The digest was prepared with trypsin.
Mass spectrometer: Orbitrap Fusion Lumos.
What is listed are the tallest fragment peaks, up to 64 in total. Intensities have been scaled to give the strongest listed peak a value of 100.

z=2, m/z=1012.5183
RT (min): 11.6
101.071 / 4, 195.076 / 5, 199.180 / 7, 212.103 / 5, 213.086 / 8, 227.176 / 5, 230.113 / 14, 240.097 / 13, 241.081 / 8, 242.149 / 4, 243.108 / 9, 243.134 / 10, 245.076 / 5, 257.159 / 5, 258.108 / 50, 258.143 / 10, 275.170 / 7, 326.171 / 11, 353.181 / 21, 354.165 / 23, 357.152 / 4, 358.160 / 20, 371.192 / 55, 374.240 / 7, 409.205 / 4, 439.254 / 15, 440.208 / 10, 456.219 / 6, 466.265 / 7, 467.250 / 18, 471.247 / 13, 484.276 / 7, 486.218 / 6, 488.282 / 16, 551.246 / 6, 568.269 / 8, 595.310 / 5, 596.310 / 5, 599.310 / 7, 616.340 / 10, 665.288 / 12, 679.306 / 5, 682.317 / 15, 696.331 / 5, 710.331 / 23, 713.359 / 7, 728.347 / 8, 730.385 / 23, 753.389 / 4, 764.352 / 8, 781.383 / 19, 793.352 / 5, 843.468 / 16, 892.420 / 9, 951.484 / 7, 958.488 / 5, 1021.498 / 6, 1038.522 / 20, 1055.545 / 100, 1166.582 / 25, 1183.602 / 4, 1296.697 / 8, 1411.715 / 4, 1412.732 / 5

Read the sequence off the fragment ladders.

For the precursor at m/z 1012.5183 in charge state 2+, the neutral mass is 2023.022 Da.

y-ion ladder, read starting at the C-terminus, from H2O plus a proton (19.018):
y2 275.170: +256.152 = possibly K + Q (order not shown)
y3 374.240: +99.070 = V
y4 488.282: +114.042 = N
y5 616.340: +128.058 = Q
y6 730.385: +114.045 = N
y7 843.468: +113.083 = L/I
y8 958.488: +115.020 = D
y9 1055.545: +97.057 = P
y10 1183.602: +128.057 = Q
y11 1296.697: +113.095 = L/I
y12 1411.715: +115.018 = D
Last y ion to whole peptide (MH+): 612.31 = a gap that this step does not resolve

Here is the b series, read from the N-terminus and starting from a proton (1.007):
b2 258.108: +257.101 = possibly A + W, or C(+57.02) + P, or E + Q (order not shown)
b3 371.192: +113.084 = L/I
b4 484.276: +113.084 = L/I
b6 728.347: +244.071 = possibly D + E, or M(+15.99) + P (order not shown)

Joining the ladders at b 484.276 and y 1411.715: 129.05 = E

From these steps alone: [257.101]LLEDLQPDLNQNV[256.152]. L = Leu or Ile.

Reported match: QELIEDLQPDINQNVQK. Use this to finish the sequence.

Gap 257.101 -> QE (257.101)
Gap 256.152 -> QK (256.154)
Calculated mass 2023.022 Da; observed 2023.022 Da.

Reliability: confident
Explained peaks:
275.170 y(2)
374.240 y(3)
488.282 y(4)
616.340 y(5)
730.385 y(6)
843.468 y(7)
958.488 y(8)
1055.545 y(9)
1183.602 y(10)
1296.697 y(11)
1411.715 y(12)
258.108 b(2)
371.192 b(3)
484.276 b(4)
728.347 b(6)
257.159 y(2)-H2O
258.143 y(2)-NH3
599.310 y(5)-NH3
713.359 y(6)-NH3
1038.522 y(9)-NH3
1166.582 y(10)-NH3
240.097 b(2)-H2O
241.081 b(2)-NH3
353.181 b(3)-H2O
354.165 b(3)-NH3
466.265 b(4)-H2O
467.250 b(4)-NH3
595.310 b(5)-H2O
710.331 b(6)-H2O
951.484 b(8)-H2O
101.071 a(1)
230.113 a(2)
199.180 internal LI-CO
213.086 internal PD
227.176 internal LI
242.149 internal LQ
243.108 internal NQ
243.134 internal EL
245.076 internal ED
326.171 internal PDI
357.152 internal NQN
358.160 internal IED
456.219 internal NQNV
471.247 internal LIED
486.218 internal EDLQ
568.269 internal PDINQ
682.317 internal PDINQN